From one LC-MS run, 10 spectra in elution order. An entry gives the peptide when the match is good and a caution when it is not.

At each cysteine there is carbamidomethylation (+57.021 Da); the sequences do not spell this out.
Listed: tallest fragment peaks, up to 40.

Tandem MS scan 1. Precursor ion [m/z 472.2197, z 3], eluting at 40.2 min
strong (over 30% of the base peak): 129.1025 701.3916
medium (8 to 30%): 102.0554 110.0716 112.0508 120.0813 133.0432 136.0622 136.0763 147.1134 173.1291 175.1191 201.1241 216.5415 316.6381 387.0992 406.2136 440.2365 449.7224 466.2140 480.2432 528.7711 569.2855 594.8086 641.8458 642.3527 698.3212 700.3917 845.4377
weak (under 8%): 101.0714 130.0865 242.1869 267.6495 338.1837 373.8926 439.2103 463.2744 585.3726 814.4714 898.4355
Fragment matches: y1 +R (175.1191), y3 +HQ (440.2365), y5 +EE (698.3212), y7 +SL (898.4355), y7++ (449.7224), b3-NH3 (387.0992), a1 (101.0714), precursor-H2O+++ (466.2140), imm E (102.0554), imm H (110.0716), imm C(cam) (133.0432)
Shortlist:
#1 QDCISLEEHQR - near certain, 99%
Bond coverage: 4 of 10 | Stretches of unproven order: Q1-I4, S5-L6, H9-Q10

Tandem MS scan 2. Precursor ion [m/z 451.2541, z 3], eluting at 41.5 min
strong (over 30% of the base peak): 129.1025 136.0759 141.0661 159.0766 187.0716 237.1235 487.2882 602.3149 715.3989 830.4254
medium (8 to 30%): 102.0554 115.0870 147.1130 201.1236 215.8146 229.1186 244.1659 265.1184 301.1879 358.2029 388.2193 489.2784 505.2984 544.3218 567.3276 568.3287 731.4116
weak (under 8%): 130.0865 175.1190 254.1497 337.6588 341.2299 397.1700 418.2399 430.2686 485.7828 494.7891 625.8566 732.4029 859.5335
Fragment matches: y1 +K (147.1130), y7 (859.5335), y7++ (430.2686), y8++ +E (494.7891), y9++ +V (544.3218), y10++ +Y (625.8566), b2 +TY (265.1184), y1-H2O (129.1025), y1-NH3 (130.0865), y8-H2O++ (485.7828), a2 (237.1235), imm E (102.0554), imm Y (136.0759)
Shortlist:
#1 TYVEKVDELKK - near certain, 99%
Bond coverage: 5 of 10 | Stretches of unproven order: K5-K10
Likely interfering peptide: RLAPEYEAAATR (3+, m/z 449.91): y1 (175.1190), b3 (341.2299), y4 (418.2399), y5 (489.2784), b5 (567.3276)

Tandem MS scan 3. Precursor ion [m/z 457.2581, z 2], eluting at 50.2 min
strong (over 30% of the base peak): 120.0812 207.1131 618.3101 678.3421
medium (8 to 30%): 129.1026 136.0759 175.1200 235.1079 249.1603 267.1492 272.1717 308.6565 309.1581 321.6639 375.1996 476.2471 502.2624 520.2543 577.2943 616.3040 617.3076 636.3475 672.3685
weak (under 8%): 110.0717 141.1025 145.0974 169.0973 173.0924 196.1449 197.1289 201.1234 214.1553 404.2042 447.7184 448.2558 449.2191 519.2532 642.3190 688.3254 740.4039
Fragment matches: y1 +R (175.1200), y2 +P (272.1717), y4 +TE (502.2624), y6 +GL (672.3685), a2 (214.1553), precursor-H2O++ (448.2558)
Shortlist:
#1 QLGLTEPR - very likely, 90%
Bond coverage: 4 of 7 | Stretches of unproven order: Q1-L2, G3-L4, T5-E6

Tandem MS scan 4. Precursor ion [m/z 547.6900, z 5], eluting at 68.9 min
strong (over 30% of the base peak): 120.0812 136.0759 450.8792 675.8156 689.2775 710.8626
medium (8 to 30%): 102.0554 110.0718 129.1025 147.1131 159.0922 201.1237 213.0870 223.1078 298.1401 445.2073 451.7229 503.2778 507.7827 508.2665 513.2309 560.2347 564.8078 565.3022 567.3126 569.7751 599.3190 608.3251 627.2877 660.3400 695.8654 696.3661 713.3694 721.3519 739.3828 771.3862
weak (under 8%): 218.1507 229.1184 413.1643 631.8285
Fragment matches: y1 +K (147.1131), y9++ (503.2778), y10++ +Q (567.3126), y11++ +E (631.8285), y12++ +G (660.3400), y13++ +T (710.8626), b8++ (451.7229), b9++ +L (508.2665), b10++ +L (564.8078), b11++ +S (608.3251), y1-H2O (129.1025), b11-H2O++ (599.3190), internal LS (201.1237), imm E (102.0554), imm H (110.0718), imm F (120.0812), imm Y (136.0759)
Shortlist:
#1 FKHSSTDVLLSVTGEQYGRPISGQK - very likely, 90%
Bond coverage: 10 of 24 | Stretches of unproven order: F1-V8, Y17-Q24

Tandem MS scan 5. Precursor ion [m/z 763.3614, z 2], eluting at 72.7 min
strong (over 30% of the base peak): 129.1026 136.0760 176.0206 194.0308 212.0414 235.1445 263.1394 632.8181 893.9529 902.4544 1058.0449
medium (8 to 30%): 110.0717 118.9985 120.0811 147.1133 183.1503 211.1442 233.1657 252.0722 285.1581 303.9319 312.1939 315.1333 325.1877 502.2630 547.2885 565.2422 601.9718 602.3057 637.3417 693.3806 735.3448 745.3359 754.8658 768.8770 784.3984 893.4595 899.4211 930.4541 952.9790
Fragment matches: y1 +K (147.1133), y6 (602.3057), b4 (325.1877), y1-H2O (129.1026)
Shortlist:
#1 GIPGMAGPGGEPGM(+15.99)PGK - toss-up, 55%

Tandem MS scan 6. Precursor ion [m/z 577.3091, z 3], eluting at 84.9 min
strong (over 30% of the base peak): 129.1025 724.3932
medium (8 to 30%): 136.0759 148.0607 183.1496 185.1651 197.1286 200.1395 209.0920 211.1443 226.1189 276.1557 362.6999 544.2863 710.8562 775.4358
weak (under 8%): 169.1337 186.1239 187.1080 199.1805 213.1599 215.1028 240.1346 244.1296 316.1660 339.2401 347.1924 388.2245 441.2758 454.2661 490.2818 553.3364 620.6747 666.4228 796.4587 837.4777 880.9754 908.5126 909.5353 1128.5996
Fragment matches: y5++ (316.1660), y10 (1128.5996)
Shortlist:
#1 KCLAEAAELLNREGR - toss-up, 60%

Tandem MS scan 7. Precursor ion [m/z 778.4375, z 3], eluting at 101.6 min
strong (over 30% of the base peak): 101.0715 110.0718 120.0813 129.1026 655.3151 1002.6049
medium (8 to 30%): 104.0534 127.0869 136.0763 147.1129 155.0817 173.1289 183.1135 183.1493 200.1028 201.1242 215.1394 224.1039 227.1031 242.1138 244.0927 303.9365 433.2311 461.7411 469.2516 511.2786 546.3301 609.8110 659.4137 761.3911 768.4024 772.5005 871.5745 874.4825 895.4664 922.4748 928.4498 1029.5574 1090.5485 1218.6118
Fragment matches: y1 +K (147.1129), y5 (546.3301), y6 +L (659.4137), y7 +L (772.5005), y8 +V (871.5745), y9 +M (1002.6049), y20++ (1029.5574), b8 (761.3911), b9 +I (874.4825), b11 +SE (1090.5485), b12 +Q (1218.6118), b12++ (609.8110), y1-H2O (129.1026), imm Q (101.0715), imm M (104.0534), imm F (120.0813)
Shortlist:
#1 KFVGGSGQISEQIMVLLGDKVK - near certain, 99%
Bond coverage: 11 of 21 | Stretches of unproven order: K1-F2, V3-Q8, S10-E11, G18-V21

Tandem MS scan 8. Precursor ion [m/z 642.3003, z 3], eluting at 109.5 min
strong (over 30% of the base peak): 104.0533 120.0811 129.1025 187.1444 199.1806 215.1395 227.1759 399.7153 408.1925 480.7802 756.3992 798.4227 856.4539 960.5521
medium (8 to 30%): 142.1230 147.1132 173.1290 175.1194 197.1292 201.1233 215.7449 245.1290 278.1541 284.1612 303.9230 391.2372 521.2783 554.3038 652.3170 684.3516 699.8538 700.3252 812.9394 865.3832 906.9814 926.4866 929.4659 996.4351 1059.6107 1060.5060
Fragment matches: y1 +K (147.1132), y2 +M (278.1541), y3 +L (391.2372), y4 +Y (554.3038), y6 +PF (798.4227), y6++ (399.7153), y7 +M (929.4659), y8 +M (1060.5060), b8 (865.3832), b9 +M (996.4351), y1-H2O (129.1025), y5-NH3 (684.3516), internal PFY (408.1925), internal PFYL (521.2783), internal PFYLM (652.3170), imm M (104.0533), imm F (120.0811)
Shortlist:
#1 GKDAMQSFMMPFYLMK - very likely, 90%
Bond coverage: 7 of 15 | Stretches of unproven order: G1-F8, P11-F12

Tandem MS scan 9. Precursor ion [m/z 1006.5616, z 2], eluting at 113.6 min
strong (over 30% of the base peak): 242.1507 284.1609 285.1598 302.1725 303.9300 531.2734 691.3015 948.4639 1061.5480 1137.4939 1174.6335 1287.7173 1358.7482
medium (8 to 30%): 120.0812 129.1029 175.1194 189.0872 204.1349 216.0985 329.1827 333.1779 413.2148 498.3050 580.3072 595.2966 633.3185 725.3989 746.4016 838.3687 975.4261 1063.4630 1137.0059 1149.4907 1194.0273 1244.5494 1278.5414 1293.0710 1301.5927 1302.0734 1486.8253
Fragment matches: y2 +GK (204.1349), y3 +E (333.1779), y6 +SNV (633.3185), y7 +L (746.4016), y9 +SD (948.4639), y10 +I (1061.5480), y10++ (531.2734), y11 +L (1174.6335), y12 +L (1287.7173), y13 +A (1358.7482), y14 +Q (1486.8253), b2 +LQ (242.1507), b4 +NG (413.2148), b7 +LQA (725.3989), y1-H2O (129.1029)
Shortlist:
#1 LQNGLQALLISDLSNVEGK - very likely, 90%
Bond coverage: 12 of 18 | Stretches of unproven order: L1-Q2, N3-G4, S11-D12, S14-V16, G18-K19

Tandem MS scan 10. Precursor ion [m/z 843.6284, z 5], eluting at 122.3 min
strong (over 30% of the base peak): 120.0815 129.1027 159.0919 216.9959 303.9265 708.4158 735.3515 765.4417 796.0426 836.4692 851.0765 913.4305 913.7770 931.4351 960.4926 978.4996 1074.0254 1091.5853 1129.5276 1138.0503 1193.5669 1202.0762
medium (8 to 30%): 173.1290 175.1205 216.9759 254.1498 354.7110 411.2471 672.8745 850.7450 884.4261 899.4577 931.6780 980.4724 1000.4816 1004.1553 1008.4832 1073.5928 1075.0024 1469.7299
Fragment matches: y1 +R (175.1205), y3 +VH (411.2471), y6 +PSI (708.4158), y6++ (354.7110), y7 +G (765.4417), y21+++ (851.0765), y23+++ +ST (913.7770), y25+++ +SL (980.4724), y26+++ +A (1004.1553), b9 (978.4996), b10 +I (1091.5853), y16-NH3++ (899.4577), y19-H2O++ (1129.5276), y20-H2O++ (1193.5669), b9-H2O (960.4926), b10-H2O (1073.5928), b13-H2O++ (672.8745), imm F (120.0815), imm W (159.0919)
Shortlist:
#1 KYSVWIGGSILASLSTFQQM(+15.99)WISKQEYDEGGPSIVHR - very likely, 90%
Bond coverage: 10 of 36 | Stretches of unproven order: K1-S9, S13-L14, S15-T16, F17-G30, P32-I34, V35-H36

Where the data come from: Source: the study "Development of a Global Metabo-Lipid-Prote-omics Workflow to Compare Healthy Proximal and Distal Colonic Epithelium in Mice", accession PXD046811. The biological source of the sample is Mus musculus. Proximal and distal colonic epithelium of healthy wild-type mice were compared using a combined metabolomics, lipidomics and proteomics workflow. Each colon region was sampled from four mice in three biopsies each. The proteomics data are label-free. Conditions of this sample: genotype: wild type; health: healthy. Peptides were generated by digestion with trypsin. Mass spectrometer: Q Exactive HF-X. Fragmentation method: HCD.